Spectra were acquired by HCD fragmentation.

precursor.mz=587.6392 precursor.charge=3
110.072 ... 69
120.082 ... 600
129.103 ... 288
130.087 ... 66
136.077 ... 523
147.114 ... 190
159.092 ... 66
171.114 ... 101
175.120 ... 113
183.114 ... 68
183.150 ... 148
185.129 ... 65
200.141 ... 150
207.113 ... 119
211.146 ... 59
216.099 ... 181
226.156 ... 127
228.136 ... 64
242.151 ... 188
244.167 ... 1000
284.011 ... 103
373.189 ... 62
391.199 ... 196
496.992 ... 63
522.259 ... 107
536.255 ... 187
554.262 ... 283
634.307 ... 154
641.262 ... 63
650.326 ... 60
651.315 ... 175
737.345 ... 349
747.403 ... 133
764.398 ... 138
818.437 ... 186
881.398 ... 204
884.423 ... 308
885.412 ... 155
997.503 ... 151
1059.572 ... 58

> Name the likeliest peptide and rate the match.
QVYYPIIFSQYDPK (prob. 99%)

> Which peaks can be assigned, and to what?
mz,ion
244.167,y(2)
120.082,Imm-F
136.077,Imm-Y
737.345,y(6)
884.423,y(7)
129.103,y(1)-H2O
554.262,b(4)
391.199,b(3)
147.114,y(1)
536.255,b(4)-H2O
216.099,int SQ
651.315,b(5)
997.503,y(8)
200.141,a(2)
183.150,int PI-CO
764.398,b(6)
226.156,y(2)-H2O
522.259,y(4)
130.087,y(1)-NH3
228.136,b(2)
373.189,b(3)-H2O
650.326,y(5)
211.146,int PI

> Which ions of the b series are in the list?
b2, b3, b4, b5 and b6.

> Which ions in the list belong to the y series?
y1, y2, y4, y5, y6, y7 and y8.

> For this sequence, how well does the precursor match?
Calculated m/z: 587.6347; error: +7.7 ppm.